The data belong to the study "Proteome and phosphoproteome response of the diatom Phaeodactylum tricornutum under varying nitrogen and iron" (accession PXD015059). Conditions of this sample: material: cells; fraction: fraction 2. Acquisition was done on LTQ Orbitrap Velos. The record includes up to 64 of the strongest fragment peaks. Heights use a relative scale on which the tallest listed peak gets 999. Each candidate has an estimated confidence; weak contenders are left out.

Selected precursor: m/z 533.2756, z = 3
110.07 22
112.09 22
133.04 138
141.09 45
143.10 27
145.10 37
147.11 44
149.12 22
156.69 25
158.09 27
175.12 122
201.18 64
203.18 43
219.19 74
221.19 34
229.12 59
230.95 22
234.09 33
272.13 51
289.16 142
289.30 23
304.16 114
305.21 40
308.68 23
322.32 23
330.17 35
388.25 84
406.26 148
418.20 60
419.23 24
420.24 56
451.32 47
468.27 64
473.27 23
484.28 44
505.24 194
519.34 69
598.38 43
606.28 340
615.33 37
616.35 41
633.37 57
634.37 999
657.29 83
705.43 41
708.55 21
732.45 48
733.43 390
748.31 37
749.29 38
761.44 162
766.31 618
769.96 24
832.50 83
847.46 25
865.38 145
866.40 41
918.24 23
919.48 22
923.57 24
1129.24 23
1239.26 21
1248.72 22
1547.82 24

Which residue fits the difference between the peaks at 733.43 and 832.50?
That is a gap of 99.07, so it matches valine (V) (residue mass 99.07).

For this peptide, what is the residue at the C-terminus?
Arginine (R).

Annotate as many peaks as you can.
| m/z | ion |
|---|---|
| 634.37 | b3 |
| 766.31 | y6 |
| 733.43 | b4 |
| 606.28 | y5 |
| 505.24 | y4 |
| 406.26 | b1 |
| 865.38 | y7 |
| 289.16 | y2 |
| 133.04 | imm C(cam) |
| 175.12 | y1 |
| 832.50 | b5 |
| 519.34 | b2 |
| 418.20 | y3 |
| 229.12 | int(ID) |
| 272.13 | y2-NH3 |
| 866.40 | y7 iso1 |
| 305.21 | tag ion |
| 749.29 | y6-NH3 |
| 748.31 | y6-H2O |
| 158.09 | y1-NH3 |
| 112.09 | imm R-NH3 |

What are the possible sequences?
1) [iTRAQ8plex]-TIDVVC[Carbamidomethyl]TSENR (0.99)